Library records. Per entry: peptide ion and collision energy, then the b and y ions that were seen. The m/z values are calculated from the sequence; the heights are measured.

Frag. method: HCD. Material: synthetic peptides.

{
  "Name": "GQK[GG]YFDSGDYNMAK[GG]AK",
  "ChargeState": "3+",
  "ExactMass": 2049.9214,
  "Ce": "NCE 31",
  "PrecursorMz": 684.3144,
  "mz": [147.113, 186.087, 218.150, 428.225, 460.288, 531.325, 591.289, 662.365, 738.357, 776.408, 812.359, 853.384, 933.428, 939.472, 997.437, 1054.499, 1111.520, 1112.464, 1198.552, 1275.528],
  "RelativeIntensity": [23, 21, 27, 42, 51, 100, 28, 80, 16, 79, 11, 14, 18, 28, 6, 9, 14, 34, 10, 7],
  "ann": ["y(1)", "b(2)", "y(2)", "b(3)", "y(3)", "y(4)", "b(4)", "y(5)", "b(5)", "y(6)", "y(13) 2+", "b(6)", "y(14) 2+", "y(7)", "b(8)", "y(8)", "y(9)", "b(9)", "y(10)", "b(10)"]
}

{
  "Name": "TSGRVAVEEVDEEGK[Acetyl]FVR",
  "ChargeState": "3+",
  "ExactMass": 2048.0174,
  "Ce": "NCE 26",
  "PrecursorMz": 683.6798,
  "mz": [175.119, 189.087, 274.187, 400.717, 421.256, 465.238, 501.278, 511.251, 514.772, 560.785, 572.286, 591.361, 636.807, 648.383, 671.383, 701.328, 777.425, 800.426, 906.468, 929.469, 930.976, 1021.495, 1028.537, 1120.563, 1143.564, 1249.606, 1272.607],
  "RelativeIntensity": [29, 3, 13, 12, 28, 53, 3, 4, 10, 3, 31, 5, 4, 81, 36, 4, 53, 30, 35, 92, 9, 100, 27, 13, 15, 3, 3],
  "ann": ["y(1)", "b(2)", "y(2)", "b(8) 2+", "y(3)", "b(9) 2+", "b(5)", "y(8) 2+", "b(10) 2+", "y(9) 2+", "b(11) 2+", "y(4)", "b(12) 2+", "y(5)", "b(7)", "b(13) 2+", "y(6)", "b(8)", "y(7)", "b(9)", "y(16) 2+", "y(8)", "b(10)", "y(9)", "b(11)", "y(10)", "b(12)"]
}

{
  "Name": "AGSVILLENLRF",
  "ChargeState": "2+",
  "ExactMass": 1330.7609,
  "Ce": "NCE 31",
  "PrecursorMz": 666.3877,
  "mz": [129.066, 216.098, 315.166, 322.187, 428.250, 435.271, 509.308, 541.334, 549.314, 654.419, 678.357, 791.441, 904.525, 1017.609, 1116.678, 1203.710],
  "RelativeIntensity": [3, 20, 36, 9, 24, 5, 2, 9, 20, 2, 49, 79, 100, 56, 3, 1],
  "ann": ["b(2)", "b(3)", "b(4)", "y(2)", "b(5)", "y(3)", "y(8) 2+", "b(6)", "y(4)", "b(7)", "y(5)", "y(6)", "y(7)", "y(8)", "y(9)", "y(10)"]
}

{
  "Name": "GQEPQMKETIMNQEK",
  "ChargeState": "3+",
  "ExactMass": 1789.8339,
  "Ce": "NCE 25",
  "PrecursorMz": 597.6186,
  "mz": [147.113, 186.087, 315.130, 325.152, 381.694, 515.237, 518.257, 560.787, 626.307, 649.297, 690.336, 738.863, 762.381, 803.384, 863.429, 992.472, 1029.467],
  "RelativeIntensity": [1, 31, 13, 1, 2, 3, 8, 4, 3, 24, 2, 100, 10, 46, 5, 3, 4],
  "ann": ["y(1)", "b(2)", "b(3)", "y(5) 2+", "y(6) 2+", "b(9) 2+", "y(4)", "y(9) 2+", "y(10) 2+", "y(5)", "y(11) 2+", "y(12) 2+", "y(6)", "y(13) 2+", "y(7)", "y(8)", "b(9)"]
}

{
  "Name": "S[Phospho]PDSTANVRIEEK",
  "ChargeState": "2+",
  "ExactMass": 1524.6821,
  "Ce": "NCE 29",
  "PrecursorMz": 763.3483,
  "mz": [147.113, 265.058, 276.155, 380.085, 405.198, 467.117, 518.282, 530.293, 573.809, 631.323, 674.383, 679.849, 773.452, 887.495, 958.532, 1008.415, 1059.579, 1146.611, 1250.541, 1261.638, 1379.584],
  "RelativeIntensity": [9, 4, 20, 4, 4, 3, 4, 3, 44, 31, 12, 100, 6, 13, 15, 2, 12, 38, 6, 5, 4],
  "ann": ["y(1)", "b(2)", "y(2)", "b(3)", "y(3)", "b(4)", "y(4)", "y(9) 2+", "y(10) 2+", "y(11) 2+", "y(5)", "y(12) 2+", "y(6)", "y(7)", "y(8)", "b(9)", "y(9)", "y(10)", "b(11)", "y(11)", "b(12)"]
}

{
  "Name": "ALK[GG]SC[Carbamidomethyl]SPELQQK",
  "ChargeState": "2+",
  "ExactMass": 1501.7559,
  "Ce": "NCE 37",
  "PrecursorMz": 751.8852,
  "mz": [147.113, 275.171, 403.230, 427.266, 516.314, 742.409, 829.441, 989.472, 1076.504],
  "RelativeIntensity": [24, 27, 23, 86, 35, 92, 41, 51, 100],
  "ann": ["y(1)", "y(2)", "y(3)", "b(3)", "y(4)", "y(6)", "y(7)", "y(8)", "y(9)"]
}

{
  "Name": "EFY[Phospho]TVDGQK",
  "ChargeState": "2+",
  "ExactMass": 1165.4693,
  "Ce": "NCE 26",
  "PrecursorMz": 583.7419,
  "mz": [147.113, 275.171, 277.118, 332.193, 445.686, 447.220, 519.221, 520.148, 546.288, 647.336, 890.366],
  "RelativeIntensity": [34, 3, 8, 56, 10, 100, 20, 5, 46, 78, 73],
  "ann": ["y(1)", "y(2)", "b(2)", "y(3)", "y(7) 2+", "y(4)", "y(8) 2+", "b(3)", "y(5)", "y(6)", "y(7)"]
}

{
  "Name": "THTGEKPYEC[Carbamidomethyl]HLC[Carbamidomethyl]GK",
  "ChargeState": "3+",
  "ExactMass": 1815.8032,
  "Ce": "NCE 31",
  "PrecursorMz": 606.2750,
  "mz": [147.113, 204.134, 239.114, 307.658, 340.162, 364.165, 387.673, 457.722, 477.249, 526.226, 582.252, 602.259, 614.308, 646.300, 654.321, 670.788, 727.330, 739.332, 774.339, 789.856, 807.345, 835.856, 858.385, 903.381, 1043.479, 1066.444, 1163.497],
  "RelativeIntensity": [11, 18, 100, 2, 11, 26, 6, 1, 11, 5, 20, 3, 7, 15, 3, 5, 6, 27, 13, 87, 8, 3, 2, 9, 3, 9, 39],
  "ann": ["y(1)", "y(2)", "b(2)", "y(5) 2+", "b(3)", "y(3)", "y(6) 2+", "b(8) 2+", "y(4)", "b(5)", "y(9) 2+", "b(10) 2+", "y(5)", "y(10) 2+", "b(6)", "b(11) 2+", "b(12) 2+", "y(12) 2+", "y(6)", "y(13) 2+", "b(13) 2+", "b(14) 2+", "y(14) 2+", "y(7)", "b(9)", "y(8)", "y(9)"]
}

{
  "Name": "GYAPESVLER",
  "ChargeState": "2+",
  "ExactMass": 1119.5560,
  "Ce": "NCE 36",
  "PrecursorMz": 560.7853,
  "mz": [175.119, 221.092, 292.129, 304.162, 415.224, 417.246, 450.743, 516.314, 603.346, 732.389, 829.441, 900.479],
  "RelativeIntensity": [18, 62, 6, 5, 49, 12, 2, 9, 74, 51, 100, 20],
  "ann": ["y(1)", "b(2)", "b(3)", "y(2)", "y(7) 2+", "y(3)", "y(8) 2+", "y(4)", "y(5)", "y(6)", "y(7)", "y(8)"]
}

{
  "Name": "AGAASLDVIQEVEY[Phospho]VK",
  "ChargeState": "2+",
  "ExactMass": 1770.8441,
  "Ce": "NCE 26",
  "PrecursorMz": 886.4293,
  "mz": [129.066, 147.113, 200.103, 246.181, 271.140, 358.172, 471.256, 489.211, 586.283, 618.253, 651.305, 685.352, 707.847, 717.322, 751.363, 786.881, 798.436, 822.400, 846.365, 926.494, 974.423, 1055.537, 1087.507, 1154.605, 1186.576, 1283.648, 1301.602, 1414.687, 1501.719, 1526.677, 1572.756, 1625.746],
  "RelativeIntensity": [3, 13, 30, 15, 28, 18, 18, 32, 28, 35, 3, 37, 3, 31, 6, 9, 22, 5, 28, 8, 24, 10, 100, 8, 40, 8, 98, 33, 38, 4, 3, 3],
  "ann": ["b(2)", "y(1)", "b(3)", "y(2)", "b(4)", "b(5)", "b(6)", "y(3)", "b(7)", "y(4)", "y(10) 2+", "b(8)", "y(11) 2+", "y(5)", "y(12) 2+", "y(13) 2+", "b(9)", "y(14) 2+", "y(6)", "b(10)", "y(7)", "b(11)", "y(8)", "b(12)", "y(9)", "b(13)", "y(10)", "y(11)", "y(12)", "b(14)", "y(13)", "b(15)"]
}

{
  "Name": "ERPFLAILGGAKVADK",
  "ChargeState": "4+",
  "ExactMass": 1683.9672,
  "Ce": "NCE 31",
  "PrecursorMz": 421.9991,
  "mz": [147.113, 192.106, 216.626, 262.140, 265.640, 280.674, 286.840, 316.192, 322.182, 333.177, 344.703, 357.700, 373.214, 383.204, 414.242, 429.756, 432.245, 451.606, 470.784, 486.298, 499.295, 513.628, 521.816, 527.806, 560.340, 631.377, 643.356, 676.906, 688.399, 714.393, 745.420, 827.477, 858.504, 940.561, 1054.604, 1125.641],
  "RelativeIntensity": [63, 4, 2, 19, 11, 6, 4, 6, 25, 32, 13, 46, 61, 11, 30, 75, 45, 19, 7, 11, 5, 4, 12, 5, 13, 7, 20, 30, 10, 100, 54, 45, 19, 2, 6, 4],
  "ann": ["y(1)", "b(3) 2+", "y(4) 2+", "y(2)", "b(4) 2+", "y(5) 2+", "y(9) 3+", "y(6) 2+", "b(5) 2+", "y(3)", "y(7) 2+", "b(6) 2+", "y(8) 2+", "b(3)", "b(7) 2+", "y(9) 2+", "y(4)", "b(13) 3+", "b(8) 2+", "y(10) 2+", "b(9) 2+", "b(15) 3+", "y(11) 2+", "b(10) 2+", "y(5)", "y(6)", "b(5)", "b(13) 2+", "y(7)", "b(6)", "y(8)", "b(7)", "y(9)", "b(8)", "b(10)", "b(11)"]
}

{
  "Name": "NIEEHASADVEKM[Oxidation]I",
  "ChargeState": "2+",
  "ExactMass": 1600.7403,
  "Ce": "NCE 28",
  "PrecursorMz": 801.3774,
  "mz": [228.134, 279.137, 357.177, 407.232, 486.219, 536.275, 623.278, 635.343, 662.312, 687.814, 694.315, 735.830, 750.370, 852.385, 908.439, 967.412, 979.477, 1066.480, 1116.535, 1195.523, 1245.578, 1323.618, 1374.621],
  "RelativeIntensity": [41, 100, 23, 67, 17, 19, 50, 16, 12, 45, 49, 73, 14, 19, 29, 65, 28, 51, 31, 98, 14, 93, 25],
  "ann": ["b(2)", "y(2)", "b(3)", "y(3)", "b(4)", "y(4)", "b(5)", "y(5)", "b(12) 2+", "y(12) 2+", "b(6)", "b(13) 2+", "y(6)", "b(8)", "y(8)", "b(9)", "y(9)", "b(10)", "y(10)", "b(11)", "y(11)", "b(12)", "y(12)"]
}

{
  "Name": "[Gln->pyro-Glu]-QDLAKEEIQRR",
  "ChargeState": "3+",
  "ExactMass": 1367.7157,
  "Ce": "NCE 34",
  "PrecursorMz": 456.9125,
  "mz": [175.119, 227.066, 230.143, 286.685, 340.150, 351.206, 411.187, 415.728, 459.279, 479.775, 515.294, 571.836, 597.809, 629.349, 668.325, 797.368],
  "RelativeIntensity": [10, 3, 1, 11, 11, 11, 1, 40, 2, 70, 100, 11, 1, 2, 2, 3],
  "ann": ["y(1)", "b(2)", "y(3) 2+", "y(4) 2+", "b(3)", "y(5) 2+", "b(4)", "y(6) 2+", "y(3)", "y(7) 2+", "y(8) 2+", "y(9) 2+", "b(10) 2+", "y(10) 2+", "b(6)", "b(7)"]
}

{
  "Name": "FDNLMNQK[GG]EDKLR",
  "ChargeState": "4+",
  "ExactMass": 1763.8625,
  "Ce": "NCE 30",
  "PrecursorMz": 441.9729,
  "mz": [175.119, 208.653, 263.103, 266.166, 288.203, 330.687, 377.146, 416.298, 451.756, 490.230, 515.786, 531.325, 572.807, 621.270, 638.327, 660.367, 694.869, 902.505],
  "RelativeIntensity": [46, 3, 34, 11, 21, 5, 85, 17, 45, 51, 35, 23, 100, 9, 41, 40, 19, 16],
  "ann": ["y(1)", "y(3) 2+", "b(2)", "y(4) 2+", "y(2)", "y(5) 2+", "b(3)", "y(3)", "y(6) 2+", "b(4)", "y(7) 2+", "y(4)", "y(8) 2+", "b(5)", "y(9) 2+", "y(5)", "y(10) 2+", "y(6)"]
}